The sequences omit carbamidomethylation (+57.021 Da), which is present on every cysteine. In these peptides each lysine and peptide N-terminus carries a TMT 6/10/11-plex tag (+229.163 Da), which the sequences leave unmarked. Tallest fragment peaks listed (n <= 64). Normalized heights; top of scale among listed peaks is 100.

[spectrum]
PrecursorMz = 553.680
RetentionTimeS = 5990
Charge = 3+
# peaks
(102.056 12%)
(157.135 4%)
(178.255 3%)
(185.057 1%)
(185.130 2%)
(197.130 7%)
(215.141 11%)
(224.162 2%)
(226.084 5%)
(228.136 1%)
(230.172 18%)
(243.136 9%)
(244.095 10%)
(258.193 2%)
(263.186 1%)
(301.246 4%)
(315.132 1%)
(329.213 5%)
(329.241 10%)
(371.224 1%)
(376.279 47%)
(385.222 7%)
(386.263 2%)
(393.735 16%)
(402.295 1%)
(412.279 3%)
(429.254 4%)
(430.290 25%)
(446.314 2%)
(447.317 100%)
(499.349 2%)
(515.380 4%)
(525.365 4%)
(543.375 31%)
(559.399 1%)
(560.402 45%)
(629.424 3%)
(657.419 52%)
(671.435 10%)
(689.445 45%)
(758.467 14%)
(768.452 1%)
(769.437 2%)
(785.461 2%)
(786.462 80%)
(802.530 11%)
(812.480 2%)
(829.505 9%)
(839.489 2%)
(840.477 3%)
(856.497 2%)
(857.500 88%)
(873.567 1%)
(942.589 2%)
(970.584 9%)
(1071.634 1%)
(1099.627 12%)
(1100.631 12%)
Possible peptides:
1) VTINEAIEIAK (0.99)
Modified residues: only the fixed ones
Molecular formula: C69[13C]8H133N15[15N]2O22
Share of listed intensity explained: 93%
Bond coverage: 10 of 10
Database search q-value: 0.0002
Neutral mass: 1658.018 Da
Marked peaks: y1 at 376.279, y2 at 447.317, y2²⁺ at 224.162, y3 at 560.402, y4 at 689.445, y5 at 802.530, y6 at 873.567, b1 at 329.241, b2 at 430.290, b3 at 543.375, b4 at 657.419, b5 at 786.462, b6 at 857.500, b7 at 970.584, b8 at 1099.627, y4-H2O at 671.435, b2-H2O at 412.279, b3-H2O at 525.365, b5-H2O at 768.452, b5-NH3 at 769.437, b6-H2O at 839.489, b6-NH3 at 840.477, a1 at 301.246, a2 at 402.295, a3 at 515.380, a4 at 629.424, a5 at 758.467, a6 at 829.505, a7 at 942.589, a8 at 1071.634, int. AI-CO at 157.135, int. AI at 185.130, int. TI-H2O at 197.130, int. TI at 215.141, int. NE-H2O at 226.084, int. IN at 228.136, int. IE at 243.136, int. NE at 244.095, int. NEA at 315.132, E immonium at 102.056, intact tag at 230.172, b8 M+1 at 1100.631

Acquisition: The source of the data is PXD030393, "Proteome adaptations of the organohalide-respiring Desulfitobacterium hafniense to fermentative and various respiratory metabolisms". Sample organism: Desulfitobacterium hafniense DCB-2. Conditions of this sample: strain: DCB-2; material: cells; extract: OFF-Gel peptide fraction; fraction: 02. Proteins were cut into peptides with trypsin. Fragmentation was carried out by HCD, with Orbitrap Fusion Lumos as the instrument.